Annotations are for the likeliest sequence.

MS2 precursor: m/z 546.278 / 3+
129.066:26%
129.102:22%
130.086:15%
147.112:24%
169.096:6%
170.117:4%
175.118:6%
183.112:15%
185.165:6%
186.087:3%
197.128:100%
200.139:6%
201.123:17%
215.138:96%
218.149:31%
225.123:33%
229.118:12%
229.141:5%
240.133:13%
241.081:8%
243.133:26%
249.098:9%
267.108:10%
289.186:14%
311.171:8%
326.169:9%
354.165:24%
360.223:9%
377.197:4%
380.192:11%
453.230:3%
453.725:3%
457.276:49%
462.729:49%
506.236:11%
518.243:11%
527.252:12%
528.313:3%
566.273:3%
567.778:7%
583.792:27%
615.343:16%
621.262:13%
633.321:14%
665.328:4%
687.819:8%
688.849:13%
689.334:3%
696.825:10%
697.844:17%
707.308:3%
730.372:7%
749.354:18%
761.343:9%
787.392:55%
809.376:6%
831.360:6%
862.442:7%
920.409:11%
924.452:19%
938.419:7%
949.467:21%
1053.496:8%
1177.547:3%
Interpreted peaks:
mz,ion
147.112,y1
218.149,y2
289.186,y3
360.223,y4
457.276,y5
229.141,y5^2+
528.313,y6
615.343,y7
730.372,y8
787.392,y9
924.452,y10
462.729,y10^2+
1053.496,y11
527.252,y11^2+
583.792,y12^2+
633.321,y13^2+
697.844,y14^2+
243.133,b2
129.102,y1-18
130.086,y1-17
200.139,y2-18
201.123,y2-17
453.725,y10-18^2+
518.243,y11-18^2+
689.334,y14-17^2+
225.123,b2-18
354.165,b3-18
453.230,b4-18
215.138,a2
169.096,AP internal
229.118,EV internal
240.133,APA internal
249.098,EH-18 internal
267.108,EH internal
311.171,APAA internal
380.192,LEH internal
ID: EIEVLEHGDSAPAAAK
Confidence: 99%
PTMs: none
Chemical formula: C70H113N19O26
Bonds covered: 14 of 15
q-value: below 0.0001
Source protein: Paralemmin-1 (PALM, A0A1D5Q535)
Further peaks fit a co-eluting peptide: LEEEGQSLKDEMAR (3+), giving y1 175.118, y3 377.197, y4 506.236, y5 621.262, y6 749.354, y7 862.442, y8 949.467

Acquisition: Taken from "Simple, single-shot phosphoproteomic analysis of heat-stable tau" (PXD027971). The study covers Macaca mulatta and Rattus norvegicus. Sample conditions: material: dorsolateral prefrontal cortex; time: 19.5 years of age; age group: aged, low tau phosphorylation; extract: heat-stable fraction, total lysate (unenriched). Digestion of the proteins employed trypsin. Tandem mass spectra were obtained on Q Exactive.